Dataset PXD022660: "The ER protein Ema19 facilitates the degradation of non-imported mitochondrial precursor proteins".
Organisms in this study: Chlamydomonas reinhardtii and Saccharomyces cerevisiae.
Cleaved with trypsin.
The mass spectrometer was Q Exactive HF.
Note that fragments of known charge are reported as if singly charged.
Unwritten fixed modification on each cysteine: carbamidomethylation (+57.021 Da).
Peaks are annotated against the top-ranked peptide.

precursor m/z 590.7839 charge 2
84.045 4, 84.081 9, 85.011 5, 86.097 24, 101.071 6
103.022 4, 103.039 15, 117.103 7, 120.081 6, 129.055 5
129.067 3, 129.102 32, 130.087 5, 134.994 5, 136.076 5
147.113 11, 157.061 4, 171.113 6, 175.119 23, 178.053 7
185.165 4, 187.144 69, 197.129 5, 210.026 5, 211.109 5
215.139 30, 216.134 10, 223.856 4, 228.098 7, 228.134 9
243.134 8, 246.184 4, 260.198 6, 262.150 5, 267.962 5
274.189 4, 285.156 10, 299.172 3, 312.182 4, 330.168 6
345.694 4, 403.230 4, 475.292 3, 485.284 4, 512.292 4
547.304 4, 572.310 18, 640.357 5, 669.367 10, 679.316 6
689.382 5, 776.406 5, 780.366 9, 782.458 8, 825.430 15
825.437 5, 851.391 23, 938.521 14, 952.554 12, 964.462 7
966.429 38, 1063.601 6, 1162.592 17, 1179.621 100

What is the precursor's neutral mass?
Applying (m/z − 1.00728) × 2 yields 1179.553 Da.

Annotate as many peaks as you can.
E-H2O immonium = 84.045, L/I immonium = 86.097, F immonium = 120.081, y1 = 175.119, a2 = 187.144, b2-H2O = 197.129, b2 = 215.139, b3 = 330.168, y5 = 679.316, y6 = 780.366, y8 = 966.429

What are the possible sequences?
TLDATNENFR
Certainty: 99%
Alternative assignments: none close

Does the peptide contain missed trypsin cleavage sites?
The peptide contains none.

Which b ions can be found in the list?
b2 and b3.

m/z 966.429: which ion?
m/z 966.429 is y8: the last 8 residues (DATNENFR), charge 1+.

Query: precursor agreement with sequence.
The expected m/z is 590.7833, making the error +1.0 ppm.